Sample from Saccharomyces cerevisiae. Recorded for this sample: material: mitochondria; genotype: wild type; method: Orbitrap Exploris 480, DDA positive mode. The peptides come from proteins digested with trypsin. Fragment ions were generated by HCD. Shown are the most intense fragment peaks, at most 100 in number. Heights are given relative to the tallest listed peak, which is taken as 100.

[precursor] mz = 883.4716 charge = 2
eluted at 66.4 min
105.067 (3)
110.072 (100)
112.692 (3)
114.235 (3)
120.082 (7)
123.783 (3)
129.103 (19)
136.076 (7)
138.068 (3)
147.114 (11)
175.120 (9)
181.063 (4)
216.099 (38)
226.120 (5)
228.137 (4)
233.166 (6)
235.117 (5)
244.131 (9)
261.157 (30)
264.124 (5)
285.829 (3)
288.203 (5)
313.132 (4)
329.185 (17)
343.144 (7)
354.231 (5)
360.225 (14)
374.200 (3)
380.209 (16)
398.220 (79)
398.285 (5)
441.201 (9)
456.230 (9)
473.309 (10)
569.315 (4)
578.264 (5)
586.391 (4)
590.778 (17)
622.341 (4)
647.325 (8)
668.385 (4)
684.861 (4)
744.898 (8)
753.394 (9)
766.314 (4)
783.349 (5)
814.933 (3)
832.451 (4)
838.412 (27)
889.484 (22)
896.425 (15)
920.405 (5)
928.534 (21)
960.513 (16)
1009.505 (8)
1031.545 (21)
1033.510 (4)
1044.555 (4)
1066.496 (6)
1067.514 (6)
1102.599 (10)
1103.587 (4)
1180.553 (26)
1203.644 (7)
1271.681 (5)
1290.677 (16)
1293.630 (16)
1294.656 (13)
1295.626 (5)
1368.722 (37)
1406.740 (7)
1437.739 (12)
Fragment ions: y1 +K = 147.11, y3 +VN = 360.23, y4 +I = 473.31, y5 +I = 586.39, y8 +PMN = 928.53, y11 +DLD = 1271.68, y12 +P = 1368.72, y12^2 = 684.86, b2 +LF = 261.16, b3 +H = 398.22, b7 = 838.41, b9 +PM = 1066.50, b10 +N = 1180.55, b10^2 = 590.78, b11 +I = 1293.63, b11^2 = 647.33, b12 +I = 1406.74, b13^2 +V = 753.39, y1-H2O = 129.10, y2-NH3 = 244.13, b3-H2O = 380.21, a2 = 233.17, int(PMN) = 343.14, int(PDLD) = 441.20, int(PMNI) = 456.23, int(PMNII) = 569.32, int(PMNIIV) = 668.39, imm. H = 110.07, imm. F = 120.08
Call: LFHPDLDPMNIIVNK (confidence 0.99)
Share of listed intensity explained: 61%; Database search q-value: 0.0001